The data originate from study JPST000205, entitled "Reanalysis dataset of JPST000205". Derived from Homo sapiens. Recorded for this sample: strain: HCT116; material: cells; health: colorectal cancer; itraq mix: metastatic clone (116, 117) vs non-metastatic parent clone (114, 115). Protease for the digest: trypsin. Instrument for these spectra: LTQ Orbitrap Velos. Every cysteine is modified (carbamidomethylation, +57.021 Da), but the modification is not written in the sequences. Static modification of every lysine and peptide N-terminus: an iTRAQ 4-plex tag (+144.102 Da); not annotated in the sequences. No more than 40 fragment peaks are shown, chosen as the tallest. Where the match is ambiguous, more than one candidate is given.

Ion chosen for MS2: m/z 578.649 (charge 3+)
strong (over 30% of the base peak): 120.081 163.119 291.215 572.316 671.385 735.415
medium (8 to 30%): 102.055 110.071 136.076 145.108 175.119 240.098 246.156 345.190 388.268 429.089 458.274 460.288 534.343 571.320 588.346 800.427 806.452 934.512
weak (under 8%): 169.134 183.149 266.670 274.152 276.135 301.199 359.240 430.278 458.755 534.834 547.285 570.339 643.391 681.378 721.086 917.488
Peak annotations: b4 572.32, b5 671.39, y6 735.42, imm F 120.08, b3 458.27, y7 806.45, y5 588.35, y4 460.29, y1 175.12, b6 800.43, b2 345.19, y8 934.51, imm E 102.06, tag ion 145.11, y5-NH3 571.32, y2 246.16, y3 359.24, y8-NH3 917.49, y5-H2O 570.34, a3 430.28, b1 274.15, y8-H2O++ 458.76, a5 643.39, internal FQ 276.14
Call: EAINVEQAFQTIAR - secure
Modified residues: only the fixed ones; Calculated monoisotopic mass: 1732.9230 Da; Bonds covered: 13 of 13; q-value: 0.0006; Measured neutral mass: 1732.925 Da; Residues whose order the peaks leave open: none